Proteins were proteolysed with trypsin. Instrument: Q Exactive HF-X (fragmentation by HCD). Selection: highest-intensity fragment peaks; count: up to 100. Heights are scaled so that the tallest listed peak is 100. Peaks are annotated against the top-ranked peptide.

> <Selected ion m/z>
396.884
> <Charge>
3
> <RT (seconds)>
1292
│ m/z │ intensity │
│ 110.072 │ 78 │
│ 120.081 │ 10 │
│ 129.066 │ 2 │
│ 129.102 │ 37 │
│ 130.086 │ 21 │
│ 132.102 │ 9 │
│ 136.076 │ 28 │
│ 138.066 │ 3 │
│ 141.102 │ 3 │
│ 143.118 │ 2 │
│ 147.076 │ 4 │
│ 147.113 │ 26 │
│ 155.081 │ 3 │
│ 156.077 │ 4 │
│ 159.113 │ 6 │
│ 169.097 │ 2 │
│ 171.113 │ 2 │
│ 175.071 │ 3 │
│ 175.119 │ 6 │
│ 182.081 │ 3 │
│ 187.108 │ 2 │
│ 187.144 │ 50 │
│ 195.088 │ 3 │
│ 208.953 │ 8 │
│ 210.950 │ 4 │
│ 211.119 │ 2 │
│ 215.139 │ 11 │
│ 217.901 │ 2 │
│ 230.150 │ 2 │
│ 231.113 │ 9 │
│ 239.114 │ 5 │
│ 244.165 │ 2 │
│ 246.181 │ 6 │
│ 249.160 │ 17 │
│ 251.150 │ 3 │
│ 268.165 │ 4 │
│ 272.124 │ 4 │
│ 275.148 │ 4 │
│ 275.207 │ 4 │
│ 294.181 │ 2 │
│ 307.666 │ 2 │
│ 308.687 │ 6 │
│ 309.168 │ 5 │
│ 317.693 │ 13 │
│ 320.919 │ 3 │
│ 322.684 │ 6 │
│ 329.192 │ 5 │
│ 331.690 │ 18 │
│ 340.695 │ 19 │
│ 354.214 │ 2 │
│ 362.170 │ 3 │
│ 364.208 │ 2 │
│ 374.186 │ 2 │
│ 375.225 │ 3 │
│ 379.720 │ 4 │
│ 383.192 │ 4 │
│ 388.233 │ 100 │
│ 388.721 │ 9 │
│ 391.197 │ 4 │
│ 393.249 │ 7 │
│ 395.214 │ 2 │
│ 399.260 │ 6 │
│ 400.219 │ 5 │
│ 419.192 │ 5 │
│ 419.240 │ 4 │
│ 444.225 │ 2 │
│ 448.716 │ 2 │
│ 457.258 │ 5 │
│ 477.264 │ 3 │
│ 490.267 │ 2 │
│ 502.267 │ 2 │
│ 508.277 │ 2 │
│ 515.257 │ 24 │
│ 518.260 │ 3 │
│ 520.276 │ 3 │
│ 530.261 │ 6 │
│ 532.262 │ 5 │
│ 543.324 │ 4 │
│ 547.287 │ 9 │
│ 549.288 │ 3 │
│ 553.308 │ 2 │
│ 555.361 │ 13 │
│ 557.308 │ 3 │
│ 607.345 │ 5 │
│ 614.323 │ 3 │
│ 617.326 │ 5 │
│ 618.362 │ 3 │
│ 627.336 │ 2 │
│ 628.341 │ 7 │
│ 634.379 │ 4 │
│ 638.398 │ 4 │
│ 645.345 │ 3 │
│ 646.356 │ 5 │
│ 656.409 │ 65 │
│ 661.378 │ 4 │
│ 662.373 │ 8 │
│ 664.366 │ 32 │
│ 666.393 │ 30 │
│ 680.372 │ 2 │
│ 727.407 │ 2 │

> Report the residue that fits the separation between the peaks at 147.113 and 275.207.
Gap of 128.094 observed, consistent with residue mass 128.095 for lysine (K).

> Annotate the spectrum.
147.11 [y_1]; 275.21 [y_2]; 477.26 [y_4]; 614.32 [y_5]; 307.67 [y_5²⁺]; 727.41 [y_6]; 364.21 [y_6²⁺]; 457.26 [y_8²⁺]; 129.10 [y_1-H2O]; 130.09 [y_1-NH3]; 187.11 [y_3-NH3²⁺]; 444.23 [b_4-H2O]; 557.31 [b_5-H2O]; 448.72 [b_8-H2O²⁺]; 110.07 [H immonium]; 120.08 [F immonium]

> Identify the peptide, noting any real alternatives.
QFSVLHSDKK 99%
Another precursor seems to contribute: KGVDFVK [z=2] - 246.18 [y_2]; 393.25 [y_3]; 400.22 [b_4]; 508.28 [y_4]; 547.29 [b_5]; 607.35 [y_5]; 646.36 [b_6]; 664.37 [y_6]